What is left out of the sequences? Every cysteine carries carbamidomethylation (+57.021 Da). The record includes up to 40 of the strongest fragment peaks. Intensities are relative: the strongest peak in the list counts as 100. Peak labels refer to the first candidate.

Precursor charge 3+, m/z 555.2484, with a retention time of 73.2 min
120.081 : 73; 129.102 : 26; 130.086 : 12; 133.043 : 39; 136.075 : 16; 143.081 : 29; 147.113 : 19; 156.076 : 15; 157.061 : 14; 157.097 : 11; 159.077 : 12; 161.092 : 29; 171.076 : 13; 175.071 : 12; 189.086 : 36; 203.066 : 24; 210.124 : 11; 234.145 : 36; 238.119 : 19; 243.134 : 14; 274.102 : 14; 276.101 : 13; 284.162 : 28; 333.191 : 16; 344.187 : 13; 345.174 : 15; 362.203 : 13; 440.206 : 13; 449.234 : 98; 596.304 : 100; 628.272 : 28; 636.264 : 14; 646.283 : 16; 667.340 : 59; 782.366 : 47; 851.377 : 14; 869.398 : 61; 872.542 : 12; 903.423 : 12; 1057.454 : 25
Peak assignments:
y1 +K: 147.113
y2 +S: 234.145
y3 +Q: 362.203
y4 +S: 449.234
y5 +F: 596.304
y6 +A: 667.340
y7 +D: 782.366
y8 +S: 869.398
y10 +GM: 1057.454
b2 +ST: 189.086
y1-18: 129.102
y1-17: 130.086
y3-17: 345.174
b2-18: 171.076
b3-18: 284.162
b7-18: 646.283
a2: 161.092
internal SS-18: 157.061
internal SS: 175.071
internal SD: 203.066
internal SDA: 274.102
internal SMG: 276.101
imm(F): 120.081
First choice: STLSSMGMSDAFSQSK (0.99)
Modifications: none; Chemical formula: C67H110N18O27S2; Matched intensity: 73%; Bonds covered: 10 of 15; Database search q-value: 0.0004; Source protein: Serpin B10 (SERPINB10, P48595); Protein positions: 304-319; Observed mass: 1662.723 Da

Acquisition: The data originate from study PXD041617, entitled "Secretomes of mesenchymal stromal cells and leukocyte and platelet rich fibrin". This one is from Homo sapiens. Conditions of this sample: material: L-PRF conditioned medium; extract: conditioned medium, 3 kDa ultrafiltration. For digestion, trypsin was used. The instrument in this experiment was LTQ Orbitrap Elite; ions were fragmented by HCD.